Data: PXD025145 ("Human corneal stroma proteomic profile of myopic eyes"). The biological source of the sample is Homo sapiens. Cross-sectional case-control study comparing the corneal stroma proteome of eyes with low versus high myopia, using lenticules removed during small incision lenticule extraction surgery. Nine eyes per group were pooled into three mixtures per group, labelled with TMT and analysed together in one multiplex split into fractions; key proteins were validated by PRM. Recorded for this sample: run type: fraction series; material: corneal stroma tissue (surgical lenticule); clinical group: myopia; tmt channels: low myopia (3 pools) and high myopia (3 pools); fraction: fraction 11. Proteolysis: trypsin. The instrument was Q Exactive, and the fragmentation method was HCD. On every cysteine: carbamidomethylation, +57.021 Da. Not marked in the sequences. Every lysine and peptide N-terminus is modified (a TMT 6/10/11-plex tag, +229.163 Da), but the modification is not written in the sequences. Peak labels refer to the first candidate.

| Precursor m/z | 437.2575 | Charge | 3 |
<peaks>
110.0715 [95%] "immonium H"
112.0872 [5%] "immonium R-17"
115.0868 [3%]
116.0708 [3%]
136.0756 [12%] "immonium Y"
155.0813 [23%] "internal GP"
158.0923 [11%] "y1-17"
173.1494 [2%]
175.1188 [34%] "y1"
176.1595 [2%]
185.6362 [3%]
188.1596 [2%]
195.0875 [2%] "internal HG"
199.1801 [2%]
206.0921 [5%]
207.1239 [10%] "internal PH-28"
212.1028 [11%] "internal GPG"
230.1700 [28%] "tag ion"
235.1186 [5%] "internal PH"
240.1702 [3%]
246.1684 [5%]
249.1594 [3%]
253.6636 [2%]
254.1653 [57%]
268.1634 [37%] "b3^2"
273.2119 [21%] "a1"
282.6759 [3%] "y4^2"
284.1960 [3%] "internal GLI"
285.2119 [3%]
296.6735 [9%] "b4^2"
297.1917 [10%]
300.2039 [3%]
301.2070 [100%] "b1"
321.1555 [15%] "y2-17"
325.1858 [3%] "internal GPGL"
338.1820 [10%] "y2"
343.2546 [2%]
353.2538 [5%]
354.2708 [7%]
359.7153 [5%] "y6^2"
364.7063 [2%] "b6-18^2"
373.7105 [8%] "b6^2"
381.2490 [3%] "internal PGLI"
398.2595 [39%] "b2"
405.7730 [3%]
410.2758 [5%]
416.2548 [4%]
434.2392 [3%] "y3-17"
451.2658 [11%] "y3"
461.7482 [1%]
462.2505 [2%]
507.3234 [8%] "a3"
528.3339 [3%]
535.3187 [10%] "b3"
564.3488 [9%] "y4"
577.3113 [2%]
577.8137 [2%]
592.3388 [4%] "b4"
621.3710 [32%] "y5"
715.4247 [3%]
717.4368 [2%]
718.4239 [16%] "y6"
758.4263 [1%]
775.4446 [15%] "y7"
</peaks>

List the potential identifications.
1. APHGPGLIYR - 99%